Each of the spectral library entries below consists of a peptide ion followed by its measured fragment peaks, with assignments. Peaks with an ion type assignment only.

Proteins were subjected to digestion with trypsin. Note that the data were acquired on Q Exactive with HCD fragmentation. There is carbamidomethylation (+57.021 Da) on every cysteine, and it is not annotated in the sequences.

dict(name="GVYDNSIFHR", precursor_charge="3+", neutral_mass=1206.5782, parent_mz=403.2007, peak_list=[(86.097,621,"L/I immonium"),(110.072,69,"H immonium"),(120.081,315,"F immonium"),(129.102,1000,"a2+"),(136.076,934,"Y immonium"),(157.097,143,"b2+"),(173.128,444,"SI-CO internal"),(175.119,397,"y1+"),(201.123,91,"SI internal"),(251.102,79,"YD-CO internal"),(279.097,75,"YD internal"),(312.179,95,"y2+"),(330.184,70,"y5++"),(387.208,61,"y6++"),(444.720,98,"y7++"),(459.246,312,"y3+"),(526.253,112,"y8++"),(572.331,115,"y4+"),(659.361,157,"y5+"),(773.403,154,"y6+"),(888.428,87,"y7+")])
Chance of being right: 0.99

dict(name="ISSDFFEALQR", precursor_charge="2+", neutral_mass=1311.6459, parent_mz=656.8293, peak_list=[(101.071,131,"Q immonium"),(102.055,72,"E immonium"),(120.081,482,"F immonium"),(157.133,77,"AL-CO internal"),(173.128,262,"a2+"),(175.119,246,"y1+"),(183.113,176,"b2-H2O+"),(185.129,59,"AL internal"),(201.123,1000,"b2+"),(242.150,54,"LQ internal"),(270.145,51,"b3-H2O+"),(303.174,63,"y2+"),(487.300,132,"y4+"),(616.337,240,"y5+"),(763.408,251,"y6+"),(910.474,133,"y7+"),(1025.500,83,"y8+"),(1112.535,186,"y9+"),(1199.567,193,"y10+")])
Chance of being right: 0.99

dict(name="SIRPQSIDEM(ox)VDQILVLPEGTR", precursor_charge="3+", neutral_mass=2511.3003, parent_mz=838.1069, peak_list=[(175.119,107,"y1+"),(201.123,305,"b2+"),(229.118,229,"ID internal"),(244.092,109,"DQ internal"),(333.188,81,"y3+"),(343.161,587,"VDQ internal"),(357.221,151,"b3+"),(559.282,973,"y5+"),(582.337,79,"b5+"),(587.280,190,"b10++"),(636.816,115,"b11++"),(672.367,655,"y6+"),(694.330,128,"b12++"),(694.832,156,"b12++ iso1"),(749.352,96,"b13-H2O++"),(758.358,315,"b13++"),(771.435,749,"y7+"),(782.451,157,"b7+"),(805.893,97,"b14-H2O++"),(814.899,291,"b14++"),(871.443,112,"b15++"),(884.518,1000,"y8+"),(897.480,132,"b8+"),(997.604,202,"y9+"),(1026.519,129,"b9+"),(1125.667,89,"y10+"),(1173.551,199,"b10+"),(1240.692,113,"y11+"),(1272.625,122,"b11+"),(1387.654,115,"b12+"),(1515.704,89,"b13+")])
Chance of being right: 0.99

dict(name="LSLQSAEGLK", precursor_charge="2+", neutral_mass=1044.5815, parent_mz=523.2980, peak_list=[(84.045,40,"E-H2O immonium"),(84.081,38,"K-NH3 immonium"),(86.097,1000,"L/I immonium"),(101.071,55,"Q immonium"),(129.102,71,"y1-H2O+"),(130.086,36,"y1-NH3+"),(143.118,99,"GL-CO internal"),(147.113,96,"y1+"),(159.076,31,"SA internal"),(171.113,41,"GL internal"),(173.128,357,"a2+"),(183.113,83,"b2-H2O+"),(187.072,28,"EG internal"),(201.123,253,"b2+"),(216.098,17,"QS internal"),(242.150,80,"LQ internal"),(296.197,78,"b3-H2O+"),(317.218,72,"y3+"),(329.183,23,"SLQ internal"),(357.691,30,"y7-H2O++"),(414.729,37,"y8-NH3++"),(423.240,49,"y8++"),(446.263,30,"y4+"),(517.301,38,"y5+"),(604.329,297,"y6+"),(714.381,29,"y7-H2O+"),(715.362,105,"y7-NH3+"),(732.388,199,"y7+"),(845.472,156,"y8+"),(914.491,20,"y9-H2O+"),(932.504,178,"y9+")])
Chance of being right: 0.99